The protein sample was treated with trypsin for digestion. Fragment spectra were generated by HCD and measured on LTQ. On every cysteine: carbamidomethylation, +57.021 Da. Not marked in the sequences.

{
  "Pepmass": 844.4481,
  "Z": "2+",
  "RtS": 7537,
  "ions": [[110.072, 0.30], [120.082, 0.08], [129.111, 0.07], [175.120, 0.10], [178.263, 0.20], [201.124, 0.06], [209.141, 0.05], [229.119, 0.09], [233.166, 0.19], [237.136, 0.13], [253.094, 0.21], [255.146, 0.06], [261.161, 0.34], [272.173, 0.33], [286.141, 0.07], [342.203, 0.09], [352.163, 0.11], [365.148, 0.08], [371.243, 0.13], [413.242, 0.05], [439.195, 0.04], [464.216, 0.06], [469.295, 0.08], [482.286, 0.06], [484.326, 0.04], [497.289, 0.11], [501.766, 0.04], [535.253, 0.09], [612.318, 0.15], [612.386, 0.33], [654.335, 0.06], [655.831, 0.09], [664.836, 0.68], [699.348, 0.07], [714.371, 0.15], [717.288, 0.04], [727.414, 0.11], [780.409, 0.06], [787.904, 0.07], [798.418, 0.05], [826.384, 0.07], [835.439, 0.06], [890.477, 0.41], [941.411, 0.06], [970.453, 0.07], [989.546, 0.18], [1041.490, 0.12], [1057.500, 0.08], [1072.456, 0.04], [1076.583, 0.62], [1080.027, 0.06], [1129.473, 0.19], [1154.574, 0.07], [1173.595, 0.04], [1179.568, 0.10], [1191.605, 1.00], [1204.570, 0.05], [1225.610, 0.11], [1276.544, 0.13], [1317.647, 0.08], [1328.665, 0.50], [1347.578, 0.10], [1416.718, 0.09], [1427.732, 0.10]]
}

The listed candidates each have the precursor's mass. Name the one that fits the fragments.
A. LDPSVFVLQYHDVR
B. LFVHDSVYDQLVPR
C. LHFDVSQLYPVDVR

Option B.

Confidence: 99%
Annotation:
imm. H	110.072
imm. F	120.082
y1	175.120
internal VH-CO	209.141
a2	233.166
internal VH	237.136
internal HD	253.094
y2-NH3	255.146
b2	261.161
y2	272.173
internal VHD	352.163
y3	371.243
internal VHDS	439.195
a4	469.295
y4	484.326
b4	497.289
b5	612.318
y5	612.386
y11-H2O(2+)	655.831
y11(2+)	664.836
b6	699.348
y12(2+)	714.371
y6	727.414
b7-H2O	780.409
y13(2+)	787.904
b7	798.418
prec-H2O(2+)	835.439
y7	890.477
y8	989.546
y9	1076.583
y10-H2O	1173.595
y10	1191.605
b10	1204.570
b11	1317.647
y11	1328.665
b12	1416.718
y12	1427.732